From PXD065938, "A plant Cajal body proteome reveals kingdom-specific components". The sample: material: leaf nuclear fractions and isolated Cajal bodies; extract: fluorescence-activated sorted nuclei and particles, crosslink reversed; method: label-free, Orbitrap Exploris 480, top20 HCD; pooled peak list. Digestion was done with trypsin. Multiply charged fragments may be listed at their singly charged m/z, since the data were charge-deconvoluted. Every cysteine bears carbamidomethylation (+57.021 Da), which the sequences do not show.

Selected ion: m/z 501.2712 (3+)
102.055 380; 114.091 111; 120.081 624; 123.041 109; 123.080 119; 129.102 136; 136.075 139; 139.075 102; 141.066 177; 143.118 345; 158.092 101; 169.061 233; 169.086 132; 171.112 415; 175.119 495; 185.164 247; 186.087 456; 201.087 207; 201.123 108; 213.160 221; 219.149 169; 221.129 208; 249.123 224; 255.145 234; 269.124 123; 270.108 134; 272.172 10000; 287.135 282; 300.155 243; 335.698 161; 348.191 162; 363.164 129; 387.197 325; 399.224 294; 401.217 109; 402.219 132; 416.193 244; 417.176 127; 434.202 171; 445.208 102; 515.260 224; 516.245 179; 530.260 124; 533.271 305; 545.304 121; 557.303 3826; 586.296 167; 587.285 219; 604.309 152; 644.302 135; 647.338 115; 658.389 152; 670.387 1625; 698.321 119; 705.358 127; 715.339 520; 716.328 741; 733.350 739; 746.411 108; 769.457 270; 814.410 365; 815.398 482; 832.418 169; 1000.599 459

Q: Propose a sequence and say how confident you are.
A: ANTFVAEVLGLDPR (confidence 0.99)

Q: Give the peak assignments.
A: imm(E) (102.055); imm(F) (120.081); internal VA-CO (143.118); a2+ (158.092); b2-NH3+ (169.061); internal VA (171.112); y1+ (175.119); internal VL-CO (185.164); b2+ (186.087); internal AE (201.087); internal VL (213.160); internal TF-CO (221.129); internal TF (249.123); y2-NH3+ (255.145); b3-H2O+ (269.124); b3-NH3+ (270.108); y2+ (272.172); b3+ (287.135); internal VAE (300.155); y6++ (335.698); internal TFV (348.191); internal NTF (363.164); y3+ (387.197); internal VAEV (399.224); b4-H2O+ (416.193); b4-NH3+ (417.176); b4+ (434.202); b5-H2O+ (515.260); b5-NH3+ (516.245); b5+ (533.271); y5+ (557.303); b6-H2O+ (586.296); b6-NH3+ (587.285); b6+ (604.309); y6+ (670.387); a7+ (705.358); b7-H2O+ (715.339); b7-NH3+ (716.328); b7+ (733.350); y7+ (769.457); b8-H2O+ (814.410); b8-NH3+ (815.398); b8+ (832.418)

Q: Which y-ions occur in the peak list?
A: y1, y2, y3, y5, y6 and y7.

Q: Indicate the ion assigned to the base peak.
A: The identity of the m/z 272.172 peak is y2+: the last 2 residues (PR), charge 1+.

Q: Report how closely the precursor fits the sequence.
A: That is an error of -1.2 ppm, since the calculated m/z is 501.2718.

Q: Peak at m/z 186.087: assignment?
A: m/z 186.087 is labelled b2+, which refers to the first 2 residues (AN), charge 1+.